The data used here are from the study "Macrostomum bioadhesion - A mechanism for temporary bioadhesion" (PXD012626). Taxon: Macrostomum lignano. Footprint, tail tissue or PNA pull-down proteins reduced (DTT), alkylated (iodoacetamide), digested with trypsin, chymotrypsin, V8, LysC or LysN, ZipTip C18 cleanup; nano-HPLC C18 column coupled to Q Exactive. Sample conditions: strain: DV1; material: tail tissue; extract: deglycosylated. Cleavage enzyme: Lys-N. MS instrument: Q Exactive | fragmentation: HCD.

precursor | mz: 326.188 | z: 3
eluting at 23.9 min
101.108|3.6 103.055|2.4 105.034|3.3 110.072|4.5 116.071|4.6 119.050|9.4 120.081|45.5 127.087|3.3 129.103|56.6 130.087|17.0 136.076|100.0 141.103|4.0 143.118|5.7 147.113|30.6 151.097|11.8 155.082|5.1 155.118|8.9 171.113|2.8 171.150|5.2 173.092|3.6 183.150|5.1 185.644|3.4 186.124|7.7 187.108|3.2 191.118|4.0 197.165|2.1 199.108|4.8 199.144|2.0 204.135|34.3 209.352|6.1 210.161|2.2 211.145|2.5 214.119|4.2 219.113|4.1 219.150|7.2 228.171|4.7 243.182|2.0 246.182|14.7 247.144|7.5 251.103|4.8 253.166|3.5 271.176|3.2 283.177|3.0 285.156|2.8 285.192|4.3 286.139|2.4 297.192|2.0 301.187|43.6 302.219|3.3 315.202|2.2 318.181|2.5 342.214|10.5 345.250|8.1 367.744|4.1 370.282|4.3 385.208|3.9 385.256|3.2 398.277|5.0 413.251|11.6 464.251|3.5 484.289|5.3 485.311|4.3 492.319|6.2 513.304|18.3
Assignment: KVGIDYPGK, probability 50%; alternatively KVGLDYPGK, probability 50%
The I/L forms fit the peaks equally well.
Observed mass: 975.542 Da
Ion assignments (top candidate):
y1: 147.113
y2: 204.135
y3: 301.187
y3++: 151.097
y4: 464.251
b2: 228.171
b3: 285.192
b4: 398.277
b5: 513.304
y1-H2O: 129.103
y1-NH3: 130.087
y2-H2O: 186.124
y2-NH3: 187.108
y3-H2O: 283.177
b2-H2O: 210.161
b2-NH3: 211.145
a1: 101.108
a4: 370.282
a5: 485.311
PG-CO internal: 127.087
GI-CO internal: 143.118
PG internal: 155.082
GI internal: 171.113
GID internal: 286.139
VGID internal: 385.208
imm Y: 136.076